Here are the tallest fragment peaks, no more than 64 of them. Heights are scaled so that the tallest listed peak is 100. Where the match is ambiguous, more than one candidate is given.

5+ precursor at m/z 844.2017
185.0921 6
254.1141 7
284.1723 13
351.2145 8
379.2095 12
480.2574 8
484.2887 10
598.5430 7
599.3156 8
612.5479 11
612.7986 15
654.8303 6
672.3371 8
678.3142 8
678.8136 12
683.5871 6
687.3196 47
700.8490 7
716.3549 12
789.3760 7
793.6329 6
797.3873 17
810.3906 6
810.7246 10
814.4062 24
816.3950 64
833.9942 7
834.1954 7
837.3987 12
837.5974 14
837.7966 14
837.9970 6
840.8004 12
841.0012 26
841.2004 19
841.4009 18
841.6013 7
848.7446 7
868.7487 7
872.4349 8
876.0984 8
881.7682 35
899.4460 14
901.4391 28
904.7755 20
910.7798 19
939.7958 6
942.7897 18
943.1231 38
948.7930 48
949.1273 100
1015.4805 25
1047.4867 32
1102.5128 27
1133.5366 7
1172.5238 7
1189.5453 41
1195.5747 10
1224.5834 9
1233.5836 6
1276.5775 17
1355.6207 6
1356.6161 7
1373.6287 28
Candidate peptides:
* GALHTVSHEDIRDIRNSTGSQDGPVSNPSSSNSSQDSLHK (0.90)
Mods: none
Molecular formula: C170H274N58O68
Theoretical neutral mass: 4215.9765 Da
Mass error: -1.0 ppm
Matched intensity: 74%
Cleavages seen: 19 of 39
Measured neutral mass: 4215.972 Da
Peak identities: b_27^3+i = 949.1273, b_23^3 = 816.3950, b_27^3 = 948.7930, y_13^2 = 687.3196, y_11 = 1189.5453, b_25^3 = 881.7682, b_10 = 1047.4867, y_13 = 1373.6287, y_8 = 901.4391, y_10 = 1102.5128, precursor-NH3^5+i = 841.0012, y_9 = 1015.4805, y_7 = 814.4062, precursor-NH3^5+2i = 841.2004, b_26^3 = 910.7798, precursor-NH3^5+3i = 841.4009, b_22^3 = 797.3873, y_12 = 1276.5775, b_16-NH3^2 = 899.4460, y_2 = 284.1723, precursor-NH3^5 = 840.8004, b_13^2 = 716.3549, y_16^2 = 837.3987, b_4 = 379.2095, y_13-H2O^2+i = 678.8136, y_4 = 484.2887, b_22^2 = 1195.5747, y_5 = 599.3156, a_4 = 351.2145, b_5 = 480.2574, y_13-H2O^2 = 678.3142, y_11-NH3 = 1172.5238, y_13-NH3 = 1356.6161, b_24^3 = 848.7446, y_13-H2O = 1355.6207, int(PS) = 185.0921

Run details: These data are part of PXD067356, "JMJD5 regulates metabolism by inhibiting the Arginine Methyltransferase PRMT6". Species in the dataset: Homo sapiens and Mus musculus. Sample conditions: genotype: JMJD5 wild type. Digested with trypsin. These are HCD spectra acquired on Orbitrap Fusion Lumos.